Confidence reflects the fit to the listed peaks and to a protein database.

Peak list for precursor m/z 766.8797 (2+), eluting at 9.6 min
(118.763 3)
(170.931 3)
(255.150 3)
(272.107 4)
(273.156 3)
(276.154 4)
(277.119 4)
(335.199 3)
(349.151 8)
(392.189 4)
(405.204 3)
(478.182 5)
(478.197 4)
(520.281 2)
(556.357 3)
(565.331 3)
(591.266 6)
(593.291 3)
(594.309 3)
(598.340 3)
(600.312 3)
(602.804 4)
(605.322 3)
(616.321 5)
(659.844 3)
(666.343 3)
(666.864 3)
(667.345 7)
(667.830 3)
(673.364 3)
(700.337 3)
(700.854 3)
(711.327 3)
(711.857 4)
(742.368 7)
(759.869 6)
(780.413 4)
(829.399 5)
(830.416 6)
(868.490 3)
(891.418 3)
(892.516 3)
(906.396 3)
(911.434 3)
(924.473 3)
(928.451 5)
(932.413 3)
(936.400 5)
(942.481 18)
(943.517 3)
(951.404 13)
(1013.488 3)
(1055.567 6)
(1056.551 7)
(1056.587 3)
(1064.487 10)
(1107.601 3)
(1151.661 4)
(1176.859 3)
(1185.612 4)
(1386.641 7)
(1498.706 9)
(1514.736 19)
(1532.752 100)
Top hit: NSFELLSHTVEEK
Est. probability: 0.99
Modified residues: none | Chemical formula: C67H105N17O24 | Calculated monoisotopic mass: 1531.7518 Da | Mass error: -4.6 ppm | Backbone bonds with an ion: 10 of 12 | From protein: COP9 signalosome complex subunit 6 (Cops6, O88545) | Location: 82-94 | Protein's organism: Mus musculus | Cleavage: one end was not made by the enzyme | Residues whose order the peaks leave open: N1-S2, T9-V10
Annotation:
(118.763 3) "?"
(170.931 3) "?"
(255.150 3) "?"
(272.107 4) "?"
(273.156 3) "?"
(276.154 4) "y2+"
(277.119 4) "?"
(335.199 3) "?"
(349.151 8) "b3+"
(392.189 4) "?"
(405.204 3) "y3+"
(478.182 5) "?"
(478.197 4) "b4+"
(520.281 2) "?"
(556.357 3) "?"
(565.331 3) "?"
(591.266 6) "b5+"
(593.291 3) "?"
(594.309 3) "?"
(598.340 3) "?"
(600.312 3) "?"
(602.804 4) "?"
(605.322 3) "y5+"
(616.321 5) "?"
(659.844 3) "?"
(666.343 3) "y11++"
(666.864 3) "?"
(667.345 7) "?"
(667.830 3) "?"
(673.364 3) "?"
(700.337 3) "?"
(700.854 3) "y12-H2O++"
(711.327 3) "?"
(711.857 4) "?"
(742.368 7) "y6+"
(759.869 6) "?"
(780.413 4) "?"
(829.399 5) "y7+"
(830.416 6) "?"
(868.490 3) "?"
(891.418 3) "?"
(892.516 3) "?"
(906.396 3) "?"
(911.434 3) "b8-NH3+"
(924.473 3) "y8-H2O+"
(928.451 5) "b8+"
(932.413 3) "?"
(936.400 5) "?"
(942.481 18) "y8+"
(943.517 3) "?"
(951.404 13) "?"
(1013.488 3) "?"
(1055.567 6) "y9+"
(1056.551 7) "?"
(1056.587 3) "?"
(1064.487 10) "?"
(1107.601 3) "?"
(1151.661 4) "?"
(1176.859 3) "?"
(1185.612 4) "?"
(1386.641 7) "b12+"
(1498.706 9) "?"
(1514.736 19) "?"
(1532.752 100) "parent+"

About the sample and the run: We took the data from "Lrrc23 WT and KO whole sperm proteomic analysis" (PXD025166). Taxon: Mus musculus. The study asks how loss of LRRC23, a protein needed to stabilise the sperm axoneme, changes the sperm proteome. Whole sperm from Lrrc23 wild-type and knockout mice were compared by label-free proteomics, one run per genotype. Sample details: material: sperm; genotype: wild type; extract: urea lysate, trypsin digest. The proteins underwent trypsin digestion. Spectra were acquired on timsTOF Pro.